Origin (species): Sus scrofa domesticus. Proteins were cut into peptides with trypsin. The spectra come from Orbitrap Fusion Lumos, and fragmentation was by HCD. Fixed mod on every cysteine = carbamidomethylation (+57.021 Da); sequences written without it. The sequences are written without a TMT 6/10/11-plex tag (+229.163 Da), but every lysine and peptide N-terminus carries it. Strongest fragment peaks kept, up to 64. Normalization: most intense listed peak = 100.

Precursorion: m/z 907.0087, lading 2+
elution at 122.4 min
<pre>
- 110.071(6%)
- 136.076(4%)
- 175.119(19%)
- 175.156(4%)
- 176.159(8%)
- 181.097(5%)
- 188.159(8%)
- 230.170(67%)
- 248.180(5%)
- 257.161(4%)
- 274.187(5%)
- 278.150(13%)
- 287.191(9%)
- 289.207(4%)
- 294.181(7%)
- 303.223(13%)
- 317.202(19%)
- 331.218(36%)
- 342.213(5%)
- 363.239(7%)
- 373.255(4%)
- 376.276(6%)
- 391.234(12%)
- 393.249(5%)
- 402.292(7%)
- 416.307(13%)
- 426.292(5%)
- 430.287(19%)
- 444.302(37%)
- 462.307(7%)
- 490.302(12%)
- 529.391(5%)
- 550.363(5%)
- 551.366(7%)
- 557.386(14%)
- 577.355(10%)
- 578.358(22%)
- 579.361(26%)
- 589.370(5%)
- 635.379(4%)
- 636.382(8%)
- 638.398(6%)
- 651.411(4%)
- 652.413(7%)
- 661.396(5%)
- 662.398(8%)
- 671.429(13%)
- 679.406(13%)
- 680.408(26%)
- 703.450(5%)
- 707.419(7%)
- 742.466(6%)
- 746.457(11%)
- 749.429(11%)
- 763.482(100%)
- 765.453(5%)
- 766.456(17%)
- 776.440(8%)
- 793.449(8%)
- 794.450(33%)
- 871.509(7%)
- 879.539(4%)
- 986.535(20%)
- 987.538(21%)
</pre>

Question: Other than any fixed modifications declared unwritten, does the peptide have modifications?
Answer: Yes. Reportable: oxidation on M10.

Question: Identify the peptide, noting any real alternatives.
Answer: TLINAEDPPM(+15.99)IVVR (confidence 0.99)

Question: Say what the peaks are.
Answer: 175.119 is y1+ | 274.187 is y2+ | 373.255 is y3+ | 331.218 is b1+ | 444.302 is b2+ | 557.386 is b3+ | 671.429 is b4+ | 742.466 is b5+ | 871.509 is b6+ | 986.535 is b7+ | 257.161 is y2-NH3+ | 763.482 is y7-CH4SO+ | 426.292 is b2-H2O+ | 303.223 is a1+ | 416.307 is a2+ | 529.391 is a3+ | 230.170 is tag ion | 987.538 is b7+ isotope

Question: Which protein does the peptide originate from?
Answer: Ras GTPase-activating-like protein IQGAP1 (ZNF774, A0A8D1QUC7), residues 909 to 922 (shared; other genes: 6).

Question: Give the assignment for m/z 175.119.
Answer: The signal at m/z 175.119 is annotated y1+: the last residue (R), charge 1+.

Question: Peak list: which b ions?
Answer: b1, b2, b3, b4, b5, b6 and b7.

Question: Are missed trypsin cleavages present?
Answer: Zero missed sites.